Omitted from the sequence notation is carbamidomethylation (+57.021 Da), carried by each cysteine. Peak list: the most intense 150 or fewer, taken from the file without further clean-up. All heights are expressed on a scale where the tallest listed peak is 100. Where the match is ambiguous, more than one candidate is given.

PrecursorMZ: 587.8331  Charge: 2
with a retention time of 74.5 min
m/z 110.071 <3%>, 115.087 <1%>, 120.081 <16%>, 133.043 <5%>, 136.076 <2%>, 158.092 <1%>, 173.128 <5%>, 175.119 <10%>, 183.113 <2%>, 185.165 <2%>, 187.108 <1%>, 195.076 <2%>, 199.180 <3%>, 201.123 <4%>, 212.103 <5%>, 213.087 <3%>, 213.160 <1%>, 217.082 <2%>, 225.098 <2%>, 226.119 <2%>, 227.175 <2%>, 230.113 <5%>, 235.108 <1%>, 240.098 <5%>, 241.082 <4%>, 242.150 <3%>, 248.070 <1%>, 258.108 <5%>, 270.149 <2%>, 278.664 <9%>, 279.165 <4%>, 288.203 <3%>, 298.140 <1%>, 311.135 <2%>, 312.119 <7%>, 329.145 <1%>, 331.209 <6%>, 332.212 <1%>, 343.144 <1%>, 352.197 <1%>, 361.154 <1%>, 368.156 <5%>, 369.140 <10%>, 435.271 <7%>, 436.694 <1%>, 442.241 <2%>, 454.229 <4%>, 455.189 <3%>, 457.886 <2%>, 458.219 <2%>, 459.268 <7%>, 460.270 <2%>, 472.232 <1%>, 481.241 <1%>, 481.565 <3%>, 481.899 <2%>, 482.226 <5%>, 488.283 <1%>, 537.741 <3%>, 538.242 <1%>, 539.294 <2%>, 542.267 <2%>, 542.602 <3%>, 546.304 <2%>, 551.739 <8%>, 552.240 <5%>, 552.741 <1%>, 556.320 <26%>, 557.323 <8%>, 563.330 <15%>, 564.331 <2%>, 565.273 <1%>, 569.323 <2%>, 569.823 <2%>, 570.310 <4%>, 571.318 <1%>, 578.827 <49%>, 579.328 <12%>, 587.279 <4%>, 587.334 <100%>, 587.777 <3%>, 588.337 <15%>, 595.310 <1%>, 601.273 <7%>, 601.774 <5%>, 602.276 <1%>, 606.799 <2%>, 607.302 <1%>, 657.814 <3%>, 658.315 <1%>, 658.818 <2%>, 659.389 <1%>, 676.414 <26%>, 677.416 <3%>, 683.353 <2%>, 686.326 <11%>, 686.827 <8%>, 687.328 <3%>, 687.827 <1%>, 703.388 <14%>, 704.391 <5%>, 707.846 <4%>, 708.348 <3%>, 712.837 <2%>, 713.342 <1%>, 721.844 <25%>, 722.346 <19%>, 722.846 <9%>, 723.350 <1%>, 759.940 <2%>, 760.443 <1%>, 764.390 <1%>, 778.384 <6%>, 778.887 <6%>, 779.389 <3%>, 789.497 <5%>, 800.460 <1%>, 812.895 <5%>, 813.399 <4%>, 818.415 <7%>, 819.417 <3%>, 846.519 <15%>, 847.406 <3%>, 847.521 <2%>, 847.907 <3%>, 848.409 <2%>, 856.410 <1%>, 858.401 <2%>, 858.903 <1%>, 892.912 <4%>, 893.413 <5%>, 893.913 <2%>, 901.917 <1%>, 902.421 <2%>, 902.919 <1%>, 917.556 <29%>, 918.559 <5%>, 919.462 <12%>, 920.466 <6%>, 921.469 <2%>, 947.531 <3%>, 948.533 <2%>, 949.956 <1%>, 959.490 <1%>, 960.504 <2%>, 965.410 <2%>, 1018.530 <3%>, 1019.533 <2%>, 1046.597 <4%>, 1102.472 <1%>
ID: QEAGLLQFLR
Confidence: confident
Molecular formula: C53H87N15O15
Precursor mass error: +0.9 ppm
Organism: Homo sapiens
Measured neutral mass: 1173.652 Da
Specificity: one end was not made by the enzyme
Order taken from the database: none
Annotated peaks:
120.081: immonium F
158.092: y1-NH3
175.119: y1
199.180: LL-CO internal
227.175: LL internal
230.113: a2
240.098: b2-H2O
241.082: b2-NH3
242.150: LQ internal
258.108: b2
288.203: y2
311.135: b3-H2O
312.119: b3-NH3
329.145: b3
368.156: b4-H2O
369.140: b4-NH3
435.271: y3
481.241: b5-H2O
482.226: b5-NH3
546.304: y4-NH3
563.330: y4
564.331: y4 M+1
578.827: precursor-H2O²⁺
579.328: precursor-H2O²⁺ M+1
595.310: b6-NH3
659.389: y5-NH3
676.414: y5
677.416: y5 M+1
789.497: y6
846.519: y7
847.521: y7 M+1
917.556: y8
918.559: y8 M+1
1046.597: y9

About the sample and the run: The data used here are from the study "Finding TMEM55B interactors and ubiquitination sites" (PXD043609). The sample was prepared from Homo sapiens. The study asks how the lysosomal protein TMEM55B coordinates cellular responses to oxidative stress. GFP-tagged TMEM55B (wild type or the PPXY-motif mutant P66A) was immunoprecipitated from U2OS cells treated with or without sodium arsenite, and the interactors and ubiquitination sites of TMEM55B were identified by mass spectrometry. Sample conditions: strain: U2OS; material: cells; genotype: overexpression of TMEM55B-GFP; extract: GFP immunoprecipitation, gel bands. The peptides come from proteins digested with trypsin. MS2 spectra: HCD, acquired on Orbitrap Fusion Lumos.